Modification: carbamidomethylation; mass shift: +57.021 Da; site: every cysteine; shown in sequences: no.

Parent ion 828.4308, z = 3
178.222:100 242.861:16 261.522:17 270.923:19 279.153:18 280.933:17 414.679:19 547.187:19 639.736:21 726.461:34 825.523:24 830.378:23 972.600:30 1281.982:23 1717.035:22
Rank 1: AISHEHSPSDLEAHFVPLVK[GG]R
Chance of being right: 0.60
Next best: nothing close
Explained peaks: {"726.461": "y5", "825.523": "y6", "972.600": "y7"}

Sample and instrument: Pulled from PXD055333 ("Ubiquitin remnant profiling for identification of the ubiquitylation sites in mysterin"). The sample originates from Homo sapiens. The sample: strain: HEK293T; material: cells; genotype: mysterin ATPase mutant (K2426A/K2775A) overexpression; extract: K-ε-GG ubiquitin remnant peptide enrichment. Proteins were proteolysed with trypsin. Data were collected with HCD fragmentation on Orbitrap Fusion Lumos.